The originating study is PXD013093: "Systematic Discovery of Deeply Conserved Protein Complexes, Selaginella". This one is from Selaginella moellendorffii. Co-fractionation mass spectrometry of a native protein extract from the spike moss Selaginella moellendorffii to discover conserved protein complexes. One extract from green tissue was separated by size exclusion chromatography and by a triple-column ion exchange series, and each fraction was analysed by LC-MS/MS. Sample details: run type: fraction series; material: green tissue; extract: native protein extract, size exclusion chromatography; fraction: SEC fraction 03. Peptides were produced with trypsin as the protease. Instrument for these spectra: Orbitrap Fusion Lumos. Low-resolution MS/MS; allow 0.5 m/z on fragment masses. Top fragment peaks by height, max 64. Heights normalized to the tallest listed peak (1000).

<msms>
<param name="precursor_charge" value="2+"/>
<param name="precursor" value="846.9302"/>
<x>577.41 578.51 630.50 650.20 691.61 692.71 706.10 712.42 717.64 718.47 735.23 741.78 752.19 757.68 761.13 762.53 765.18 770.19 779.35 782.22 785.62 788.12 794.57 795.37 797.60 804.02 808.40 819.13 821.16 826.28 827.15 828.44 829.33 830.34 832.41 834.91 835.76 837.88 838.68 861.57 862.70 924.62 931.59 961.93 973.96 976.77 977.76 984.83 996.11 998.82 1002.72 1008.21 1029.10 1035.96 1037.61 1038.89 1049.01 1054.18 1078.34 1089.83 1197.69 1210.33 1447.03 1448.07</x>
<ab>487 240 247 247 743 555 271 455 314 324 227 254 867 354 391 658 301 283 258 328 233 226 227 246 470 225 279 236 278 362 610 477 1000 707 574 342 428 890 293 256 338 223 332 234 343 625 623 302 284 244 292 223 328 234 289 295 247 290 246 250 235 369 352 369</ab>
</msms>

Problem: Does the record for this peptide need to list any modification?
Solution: Yes. To be listed: oxidation on M2.

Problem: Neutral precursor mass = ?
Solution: 1691.846 Da [(m/z − 1.00728) × 2].

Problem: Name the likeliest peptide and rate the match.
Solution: {"VM(+15.99)LDELDVANPFSVK": 0.99}

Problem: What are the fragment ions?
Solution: 577.41 [y5], 691.61 [y6], 762.53 [y7], 861.57 [y8], 976.77 [y9], 1089.83 [y10], 1447.03 [y13], 797.60 [y14^2], 717.64 [b6], 832.41 [b7], 931.59 [b8], 1002.72 [b9], 1448.07 [b13], 837.88 [precursor-H2O^2], 578.51 [y5+i]

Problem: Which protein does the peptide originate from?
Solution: Auxin transport protein BIG (BIG1-1, D8QVR5), residues 2387 to 2401 (other genes whose proteins hold it: 1).

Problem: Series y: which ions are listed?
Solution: y5, y6, y7, y8, y9, y10, y13 and y14.

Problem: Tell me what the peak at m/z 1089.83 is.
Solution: At m/z 1089.83 the ion is y10, which denotes the last 10 residues (LDVANPFSVK), charge 1+.